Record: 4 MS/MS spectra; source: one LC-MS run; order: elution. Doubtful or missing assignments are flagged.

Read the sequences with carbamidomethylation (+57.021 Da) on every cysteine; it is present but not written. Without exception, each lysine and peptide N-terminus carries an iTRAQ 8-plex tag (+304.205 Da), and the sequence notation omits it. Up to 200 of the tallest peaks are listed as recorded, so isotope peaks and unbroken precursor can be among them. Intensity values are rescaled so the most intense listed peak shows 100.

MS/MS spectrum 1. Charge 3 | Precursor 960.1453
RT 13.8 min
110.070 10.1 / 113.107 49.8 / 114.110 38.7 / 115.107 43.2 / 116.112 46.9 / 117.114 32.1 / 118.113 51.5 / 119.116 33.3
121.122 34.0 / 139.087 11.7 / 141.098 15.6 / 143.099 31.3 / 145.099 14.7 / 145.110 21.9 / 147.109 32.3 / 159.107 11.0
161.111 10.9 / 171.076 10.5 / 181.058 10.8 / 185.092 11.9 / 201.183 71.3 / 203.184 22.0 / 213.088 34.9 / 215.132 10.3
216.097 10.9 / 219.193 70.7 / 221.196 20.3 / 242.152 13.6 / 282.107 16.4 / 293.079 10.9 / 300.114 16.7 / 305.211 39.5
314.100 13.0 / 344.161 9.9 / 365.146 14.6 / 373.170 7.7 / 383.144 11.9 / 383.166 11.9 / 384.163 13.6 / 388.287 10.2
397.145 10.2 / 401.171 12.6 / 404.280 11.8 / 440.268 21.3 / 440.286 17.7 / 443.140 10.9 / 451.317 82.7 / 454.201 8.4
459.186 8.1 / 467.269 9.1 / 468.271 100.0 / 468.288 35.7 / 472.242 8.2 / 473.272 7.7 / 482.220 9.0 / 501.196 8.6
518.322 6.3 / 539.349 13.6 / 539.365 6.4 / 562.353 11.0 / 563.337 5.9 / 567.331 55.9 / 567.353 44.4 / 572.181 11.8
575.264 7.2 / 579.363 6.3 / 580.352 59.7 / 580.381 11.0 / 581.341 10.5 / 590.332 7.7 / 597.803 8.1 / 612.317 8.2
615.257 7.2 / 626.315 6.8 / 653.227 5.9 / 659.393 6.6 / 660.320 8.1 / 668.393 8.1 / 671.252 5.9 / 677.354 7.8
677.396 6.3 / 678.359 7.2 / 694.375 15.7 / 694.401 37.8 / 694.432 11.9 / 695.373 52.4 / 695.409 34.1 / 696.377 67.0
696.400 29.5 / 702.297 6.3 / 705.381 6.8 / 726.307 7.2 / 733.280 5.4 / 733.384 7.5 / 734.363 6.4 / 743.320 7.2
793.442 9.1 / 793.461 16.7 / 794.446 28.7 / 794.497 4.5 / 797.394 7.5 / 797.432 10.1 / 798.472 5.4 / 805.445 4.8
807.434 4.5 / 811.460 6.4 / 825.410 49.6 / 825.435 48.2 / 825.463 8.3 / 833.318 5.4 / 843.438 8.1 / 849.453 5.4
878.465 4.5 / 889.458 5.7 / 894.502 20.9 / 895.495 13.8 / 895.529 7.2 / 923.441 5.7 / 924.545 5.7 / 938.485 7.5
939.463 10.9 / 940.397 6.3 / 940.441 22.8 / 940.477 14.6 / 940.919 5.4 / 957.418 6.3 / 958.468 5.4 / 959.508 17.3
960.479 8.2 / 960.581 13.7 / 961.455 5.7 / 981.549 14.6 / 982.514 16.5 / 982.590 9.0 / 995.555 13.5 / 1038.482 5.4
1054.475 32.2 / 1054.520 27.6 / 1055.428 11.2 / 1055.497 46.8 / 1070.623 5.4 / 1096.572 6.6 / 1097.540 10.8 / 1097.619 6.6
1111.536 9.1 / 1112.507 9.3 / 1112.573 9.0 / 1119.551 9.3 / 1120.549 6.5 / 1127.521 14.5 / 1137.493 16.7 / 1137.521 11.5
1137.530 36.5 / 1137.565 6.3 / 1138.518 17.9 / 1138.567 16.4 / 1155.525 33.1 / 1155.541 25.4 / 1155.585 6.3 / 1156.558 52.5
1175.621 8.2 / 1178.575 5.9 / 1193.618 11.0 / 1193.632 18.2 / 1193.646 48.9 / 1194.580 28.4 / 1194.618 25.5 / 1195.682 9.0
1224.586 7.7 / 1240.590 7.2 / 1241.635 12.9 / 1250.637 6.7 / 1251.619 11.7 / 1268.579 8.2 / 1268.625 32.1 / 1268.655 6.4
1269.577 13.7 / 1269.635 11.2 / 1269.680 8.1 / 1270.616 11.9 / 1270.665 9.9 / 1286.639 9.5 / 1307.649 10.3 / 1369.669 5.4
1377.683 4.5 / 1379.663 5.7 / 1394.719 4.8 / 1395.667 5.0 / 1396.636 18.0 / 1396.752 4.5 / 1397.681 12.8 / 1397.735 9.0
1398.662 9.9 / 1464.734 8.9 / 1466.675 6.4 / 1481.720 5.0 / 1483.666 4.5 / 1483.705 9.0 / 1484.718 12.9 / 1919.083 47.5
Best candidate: YVEENDTLQSSNPDSTVNEK at M+1
Match probability: 55%
Could also be: YVEENDTLQ(deam)SSNPDSTVNEK 25%; YVEENDTLQSSN(deam)PDSTVNEK 5%
Interpreted peaks (first sequence): y1 = 451.32; y2 = 580.35; y3 = 694.40; y4 = 793.46; y5 = 894.50; y6 = 981.55; y7 = 1096.57; y8 = 1193.63; y9 = 1307.65; y10 = 1394.72; y11 = 1481.72; b1 = 468.27; b2 = 567.35; b3 = 696.38; b4 = 825.44; b5 = 939.46; b6 = 1054.52; b7 = 1155.54; b8 = 1268.63; b10 = 1483.71; y2-H2O = 562.35; y2-NH3 = 563.34; y8-H2O = 1175.62; y10-NH3 = 1377.68; y11-NH3 = 1464.73; b7-H2O = 1137.53; b7-NH3 = 1138.52; b8-H2O = 1250.64; b8-NH3 = 1251.62; b9-NH3 = 1379.66; b10-NH3 = 1466.68; a1 = 440.29; a2 = 539.35; a3 = 668.39; a4 = 797.43; whole tag = 305.21; tag reporter = 113.11; tag reporter = 114.11; tag reporter = 115.11; tag reporter = 116.11; tag reporter = 117.11; tag reporter = 118.11; tag reporter = 119.12; tag reporter = 121.12; y3 iso1 = 695.41; b8 iso1 = 1269.64; b10 iso1 = 1484.72

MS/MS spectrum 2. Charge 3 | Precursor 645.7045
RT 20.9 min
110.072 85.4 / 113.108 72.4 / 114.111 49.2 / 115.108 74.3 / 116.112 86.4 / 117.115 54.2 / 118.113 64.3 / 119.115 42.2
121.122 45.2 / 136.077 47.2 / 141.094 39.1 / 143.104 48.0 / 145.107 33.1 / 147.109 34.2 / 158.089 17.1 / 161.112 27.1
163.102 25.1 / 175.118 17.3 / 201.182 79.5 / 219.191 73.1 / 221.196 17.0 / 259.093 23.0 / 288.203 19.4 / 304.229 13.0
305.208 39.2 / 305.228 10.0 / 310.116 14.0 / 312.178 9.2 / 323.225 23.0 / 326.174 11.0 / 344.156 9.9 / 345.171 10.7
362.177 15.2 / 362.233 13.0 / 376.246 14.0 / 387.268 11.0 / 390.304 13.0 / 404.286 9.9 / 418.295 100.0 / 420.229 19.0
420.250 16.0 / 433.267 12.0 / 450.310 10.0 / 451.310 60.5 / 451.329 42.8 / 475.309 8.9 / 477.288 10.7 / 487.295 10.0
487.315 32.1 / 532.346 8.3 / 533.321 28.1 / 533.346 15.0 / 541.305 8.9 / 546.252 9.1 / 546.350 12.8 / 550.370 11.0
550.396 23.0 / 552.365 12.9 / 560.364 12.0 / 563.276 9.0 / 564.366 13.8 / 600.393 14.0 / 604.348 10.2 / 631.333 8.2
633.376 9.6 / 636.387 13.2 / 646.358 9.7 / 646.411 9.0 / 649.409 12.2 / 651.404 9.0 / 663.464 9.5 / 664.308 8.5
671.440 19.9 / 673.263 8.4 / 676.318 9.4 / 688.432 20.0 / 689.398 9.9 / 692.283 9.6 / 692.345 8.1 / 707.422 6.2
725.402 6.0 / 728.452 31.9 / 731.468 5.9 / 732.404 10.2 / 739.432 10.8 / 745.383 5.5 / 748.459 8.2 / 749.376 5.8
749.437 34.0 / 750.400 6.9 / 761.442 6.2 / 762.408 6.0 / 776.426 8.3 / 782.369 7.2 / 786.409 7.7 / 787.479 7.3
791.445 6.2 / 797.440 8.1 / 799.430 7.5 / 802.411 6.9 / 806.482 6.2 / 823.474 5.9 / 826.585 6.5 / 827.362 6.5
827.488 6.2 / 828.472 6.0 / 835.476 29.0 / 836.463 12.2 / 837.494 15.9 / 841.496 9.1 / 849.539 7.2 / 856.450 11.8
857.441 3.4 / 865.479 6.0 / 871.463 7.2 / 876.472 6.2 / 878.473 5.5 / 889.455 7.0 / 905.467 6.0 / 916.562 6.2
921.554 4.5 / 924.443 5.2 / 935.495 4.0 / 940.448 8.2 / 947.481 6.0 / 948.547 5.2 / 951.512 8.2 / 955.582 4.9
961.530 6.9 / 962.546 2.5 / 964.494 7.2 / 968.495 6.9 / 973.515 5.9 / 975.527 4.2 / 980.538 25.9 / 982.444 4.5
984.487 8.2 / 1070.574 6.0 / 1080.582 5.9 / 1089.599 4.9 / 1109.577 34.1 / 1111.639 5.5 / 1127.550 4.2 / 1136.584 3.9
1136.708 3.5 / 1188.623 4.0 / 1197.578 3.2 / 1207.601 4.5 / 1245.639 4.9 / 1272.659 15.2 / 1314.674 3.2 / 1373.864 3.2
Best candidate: IS(-h2o)LAGHDEYIVK
Match probability: 90%
Interpreted peaks: y1 = 451.31; y2 = 550.40; y3 = 663.46; y5 = 955.58; y6 = 1070.57; b1 = 418.30; b2 = 487.32; b3 = 600.39; b4 = 671.44; b5 = 728.45; b6++ = 433.27; b7 = 980.54; b8 = 1109.58; b9 = 1272.66; y2-NH3 = 533.35; y11-H2O++ = 750.40; b7-H2O = 962.55; a1 = 390.30; H immonium = 110.07; Y immonium = 136.08; whole tag = 305.21; tag reporter = 113.11; tag reporter = 114.11; tag reporter = 115.11; tag reporter = 116.11; tag reporter = 117.12; tag reporter = 118.11; tag reporter = 119.12; tag reporter = 121.12

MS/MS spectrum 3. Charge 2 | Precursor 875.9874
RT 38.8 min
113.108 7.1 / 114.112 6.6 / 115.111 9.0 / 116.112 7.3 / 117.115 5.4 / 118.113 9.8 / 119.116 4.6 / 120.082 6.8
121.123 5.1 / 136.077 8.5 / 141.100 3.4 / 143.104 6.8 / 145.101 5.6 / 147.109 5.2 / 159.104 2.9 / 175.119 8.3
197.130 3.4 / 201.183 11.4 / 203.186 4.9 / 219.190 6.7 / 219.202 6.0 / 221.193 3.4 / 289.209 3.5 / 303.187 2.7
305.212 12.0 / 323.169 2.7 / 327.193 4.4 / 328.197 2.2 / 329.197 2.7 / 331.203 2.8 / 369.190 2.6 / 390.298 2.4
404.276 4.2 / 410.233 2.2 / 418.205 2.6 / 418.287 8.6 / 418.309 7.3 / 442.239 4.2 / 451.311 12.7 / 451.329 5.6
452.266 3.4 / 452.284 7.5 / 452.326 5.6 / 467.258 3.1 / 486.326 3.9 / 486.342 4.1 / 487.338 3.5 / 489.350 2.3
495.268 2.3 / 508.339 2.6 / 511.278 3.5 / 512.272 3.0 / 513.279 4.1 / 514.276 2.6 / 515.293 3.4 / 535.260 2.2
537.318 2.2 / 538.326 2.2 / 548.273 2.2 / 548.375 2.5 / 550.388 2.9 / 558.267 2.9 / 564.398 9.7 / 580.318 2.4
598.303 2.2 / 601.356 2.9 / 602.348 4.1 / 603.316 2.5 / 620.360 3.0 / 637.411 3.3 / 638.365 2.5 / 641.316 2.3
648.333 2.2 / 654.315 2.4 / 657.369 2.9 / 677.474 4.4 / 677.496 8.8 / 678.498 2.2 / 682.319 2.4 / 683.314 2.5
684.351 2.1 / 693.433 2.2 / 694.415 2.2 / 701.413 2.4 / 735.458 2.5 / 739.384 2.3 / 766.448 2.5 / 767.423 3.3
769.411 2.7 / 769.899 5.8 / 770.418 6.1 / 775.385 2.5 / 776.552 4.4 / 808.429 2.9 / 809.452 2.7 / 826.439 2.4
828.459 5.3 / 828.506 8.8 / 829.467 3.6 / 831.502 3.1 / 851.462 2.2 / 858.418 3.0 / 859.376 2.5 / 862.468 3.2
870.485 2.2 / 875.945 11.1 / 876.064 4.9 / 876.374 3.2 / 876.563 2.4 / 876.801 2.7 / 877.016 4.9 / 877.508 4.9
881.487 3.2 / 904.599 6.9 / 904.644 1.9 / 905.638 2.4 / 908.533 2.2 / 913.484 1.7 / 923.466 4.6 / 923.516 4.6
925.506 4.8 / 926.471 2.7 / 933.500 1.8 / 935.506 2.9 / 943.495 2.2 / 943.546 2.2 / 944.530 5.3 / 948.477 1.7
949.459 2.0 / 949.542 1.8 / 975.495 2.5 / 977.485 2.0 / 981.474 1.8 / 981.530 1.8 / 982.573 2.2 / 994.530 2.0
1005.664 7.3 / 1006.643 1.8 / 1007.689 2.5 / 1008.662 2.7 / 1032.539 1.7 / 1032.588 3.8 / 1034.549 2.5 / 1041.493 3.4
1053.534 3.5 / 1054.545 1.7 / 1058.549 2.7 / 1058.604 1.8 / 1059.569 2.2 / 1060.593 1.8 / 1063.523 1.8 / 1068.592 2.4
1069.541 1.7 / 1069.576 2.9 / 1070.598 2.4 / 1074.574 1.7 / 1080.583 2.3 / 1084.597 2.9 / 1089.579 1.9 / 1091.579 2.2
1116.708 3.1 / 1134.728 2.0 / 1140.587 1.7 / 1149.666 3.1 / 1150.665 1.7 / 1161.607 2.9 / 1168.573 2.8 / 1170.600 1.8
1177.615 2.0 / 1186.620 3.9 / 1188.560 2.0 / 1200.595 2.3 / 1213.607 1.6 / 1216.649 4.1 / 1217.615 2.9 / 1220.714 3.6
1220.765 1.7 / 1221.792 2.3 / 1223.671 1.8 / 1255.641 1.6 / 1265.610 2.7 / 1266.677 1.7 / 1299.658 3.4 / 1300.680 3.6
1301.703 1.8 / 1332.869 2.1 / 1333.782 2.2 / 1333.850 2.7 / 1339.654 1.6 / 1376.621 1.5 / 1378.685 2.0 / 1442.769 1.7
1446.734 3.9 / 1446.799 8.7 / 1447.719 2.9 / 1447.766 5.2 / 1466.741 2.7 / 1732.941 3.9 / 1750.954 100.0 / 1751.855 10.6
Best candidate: FLQDN(deam)NLDLVVR
Match probability: 40%
Interpreted peaks: y1 = 175.12; y4 = 486.34; y5 = 601.36; y7 = 828.51; y9 = 1058.55; y10 = 1186.62; b1 = 452.28; b3 = 693.43; b5 = 923.47; b8 = 1265.61; y8-H2O = 925.51; y10-H2O = 1168.57; whole tag = 305.21; tag reporter = 113.11; tag reporter = 114.11; tag reporter = 115.11; tag reporter = 116.11; tag reporter = 117.12; tag reporter = 118.11; tag reporter = 119.12

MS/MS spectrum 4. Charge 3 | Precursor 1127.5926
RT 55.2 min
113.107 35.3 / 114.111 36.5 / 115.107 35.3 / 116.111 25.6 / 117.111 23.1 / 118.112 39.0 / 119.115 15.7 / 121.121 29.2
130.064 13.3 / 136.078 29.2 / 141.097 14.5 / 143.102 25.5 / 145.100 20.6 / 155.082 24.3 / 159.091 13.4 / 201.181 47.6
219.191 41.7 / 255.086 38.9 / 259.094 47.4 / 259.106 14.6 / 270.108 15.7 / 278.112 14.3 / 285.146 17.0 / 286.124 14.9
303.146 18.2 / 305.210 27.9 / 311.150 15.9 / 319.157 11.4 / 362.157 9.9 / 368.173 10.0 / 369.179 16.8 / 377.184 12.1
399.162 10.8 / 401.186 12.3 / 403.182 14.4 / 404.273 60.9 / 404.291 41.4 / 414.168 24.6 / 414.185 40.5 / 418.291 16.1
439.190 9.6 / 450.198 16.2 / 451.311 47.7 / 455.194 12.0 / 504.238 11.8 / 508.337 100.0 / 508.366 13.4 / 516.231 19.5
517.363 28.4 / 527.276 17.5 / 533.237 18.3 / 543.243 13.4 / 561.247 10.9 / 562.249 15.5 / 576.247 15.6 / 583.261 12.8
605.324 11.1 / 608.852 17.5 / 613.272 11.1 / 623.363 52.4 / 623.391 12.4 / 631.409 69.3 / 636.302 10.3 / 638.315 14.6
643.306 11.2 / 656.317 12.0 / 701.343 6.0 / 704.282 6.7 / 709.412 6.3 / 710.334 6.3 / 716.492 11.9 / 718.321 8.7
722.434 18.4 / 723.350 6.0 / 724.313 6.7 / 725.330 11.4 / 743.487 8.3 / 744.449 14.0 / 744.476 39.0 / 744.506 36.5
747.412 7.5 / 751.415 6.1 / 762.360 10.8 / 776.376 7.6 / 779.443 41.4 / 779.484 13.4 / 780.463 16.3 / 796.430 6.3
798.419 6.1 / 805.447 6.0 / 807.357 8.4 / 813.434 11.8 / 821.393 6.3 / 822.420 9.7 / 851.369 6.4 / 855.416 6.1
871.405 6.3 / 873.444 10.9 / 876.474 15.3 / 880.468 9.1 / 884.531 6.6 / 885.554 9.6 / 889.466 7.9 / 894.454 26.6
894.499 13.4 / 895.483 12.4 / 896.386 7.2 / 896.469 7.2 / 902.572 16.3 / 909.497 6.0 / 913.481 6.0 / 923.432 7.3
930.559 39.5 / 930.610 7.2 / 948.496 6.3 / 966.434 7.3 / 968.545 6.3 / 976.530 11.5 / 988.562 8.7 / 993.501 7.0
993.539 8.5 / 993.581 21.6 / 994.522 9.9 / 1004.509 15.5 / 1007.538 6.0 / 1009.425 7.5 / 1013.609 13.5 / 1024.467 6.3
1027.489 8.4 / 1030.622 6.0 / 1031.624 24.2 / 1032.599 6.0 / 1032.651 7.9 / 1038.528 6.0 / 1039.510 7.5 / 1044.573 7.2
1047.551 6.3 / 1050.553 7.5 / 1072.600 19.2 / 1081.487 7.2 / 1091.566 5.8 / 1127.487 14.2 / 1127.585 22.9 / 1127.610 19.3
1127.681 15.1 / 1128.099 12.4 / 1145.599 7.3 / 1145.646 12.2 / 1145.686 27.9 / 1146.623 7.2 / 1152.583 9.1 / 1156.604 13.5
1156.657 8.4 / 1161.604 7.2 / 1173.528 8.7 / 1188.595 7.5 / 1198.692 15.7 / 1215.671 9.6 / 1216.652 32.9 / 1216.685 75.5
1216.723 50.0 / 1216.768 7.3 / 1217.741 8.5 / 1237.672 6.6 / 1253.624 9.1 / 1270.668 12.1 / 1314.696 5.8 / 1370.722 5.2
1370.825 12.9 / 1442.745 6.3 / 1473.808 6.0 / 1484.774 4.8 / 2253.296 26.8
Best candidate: VLNLWTNAPGMQFYTANYVNGVN(deam)GK
Match probability: 99%
Interpreted peaks: y1 = 451.31; y2 = 508.34; y3 = 623.36; y4 = 722.43; y5 = 779.44; b1 = 404.27; b2 = 517.36; b3 = 631.41; b4 = 744.51; b5 = 930.56; b6 = 1031.62; b7 = 1145.65; b8 = 1216.69; y6-NH3 = 876.47; b6-H2O = 1013.61; b8-H2O = 1198.69; b11-NH3 = 1484.77; a4 = 716.49; a5 = 902.57; precursor+++ = 1127.59; YTAN internal = 450.20; PGMQF internal = 561.25; PGMQFY internal = 724.31; Y immonium = 136.08; W immonium = 159.09; whole tag = 305.21; tag reporter = 113.11; tag reporter = 114.11; tag reporter = 115.11; tag reporter = 116.11; tag reporter = 117.11; tag reporter = 118.11; tag reporter = 119.12; tag reporter = 121.12

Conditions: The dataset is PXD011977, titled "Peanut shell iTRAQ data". The material is from Arachis hypogaea. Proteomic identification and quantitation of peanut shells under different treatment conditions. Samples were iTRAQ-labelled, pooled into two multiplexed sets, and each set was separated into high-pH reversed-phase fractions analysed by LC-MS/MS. Sample details: run type: fraction series; material: shell; extract: high-pH reversed-phase peptide fraction; itraq channels: mixed treatment conditions. The proteins had been digested by trypsin. MS instrument: TripleTOF 5600.